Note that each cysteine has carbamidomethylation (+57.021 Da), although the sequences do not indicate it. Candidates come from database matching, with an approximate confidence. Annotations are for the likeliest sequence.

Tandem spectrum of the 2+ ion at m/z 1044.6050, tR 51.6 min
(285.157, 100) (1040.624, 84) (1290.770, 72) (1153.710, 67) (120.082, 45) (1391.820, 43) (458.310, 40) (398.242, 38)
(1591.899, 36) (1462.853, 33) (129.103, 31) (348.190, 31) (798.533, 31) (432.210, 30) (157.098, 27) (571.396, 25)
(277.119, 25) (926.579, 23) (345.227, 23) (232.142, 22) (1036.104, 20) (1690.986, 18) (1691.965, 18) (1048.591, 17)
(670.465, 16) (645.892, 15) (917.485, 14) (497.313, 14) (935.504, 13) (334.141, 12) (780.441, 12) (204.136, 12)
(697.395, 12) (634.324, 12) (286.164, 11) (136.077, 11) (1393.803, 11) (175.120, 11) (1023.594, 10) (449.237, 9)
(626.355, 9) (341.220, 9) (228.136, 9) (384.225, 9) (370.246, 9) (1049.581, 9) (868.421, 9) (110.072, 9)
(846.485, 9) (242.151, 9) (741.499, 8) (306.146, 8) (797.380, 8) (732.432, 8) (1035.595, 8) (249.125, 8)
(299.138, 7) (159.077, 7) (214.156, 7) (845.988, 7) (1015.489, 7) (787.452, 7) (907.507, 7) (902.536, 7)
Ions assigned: {"175.120": "y1", "232.142": "y2", "345.227": "y3", "458.310": "y4", "571.396": "y5", "670.465": "y6", "741.499": "y7", "798.533": "y8", "926.579": "y9", "1040.624": "y10", "1153.710": "y11", "1290.770": "y12", "645.892": "y12^2", "1391.820": "y13", "1462.853": "y14", "1591.899": "y15", "1690.986": "y16", "845.988": "y16^2", "902.536": "y17^2", "157.098": "b2", "285.157": "b3", "398.242": "b4", "497.313": "b5", "626.355": "b6", "697.395": "b7", "935.504": "b9", "1048.591": "b10", "1023.594": "y10-NH3", "787.452": "y15-H2O^2", "917.485": "b9-H2O", "129.103": "a2", "370.246": "a4", "907.507": "a9", "1035.595": "precursor-H2O^2", "1036.104": "precursor-NH3^2", "214.156": "internal-QI-CO", "228.136": "internal-VQ", "242.151": "internal-QI", "341.220": "internal-VQI", "110.072": "imm(H)", "846.485": "y16^2 M+1"}
Call: GVQIVEATHLNQGAVILLGR (0.99)
Modified residues: none
Molecular formula: C92H158N28O27
Error: +4.9 ppm
Organism: Homo sapiens
Neutral mass: 2087.195 Da
Order not shown by the fragments: G1-V2

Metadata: Sample organism: Homo sapiens. Fragmented by HCD.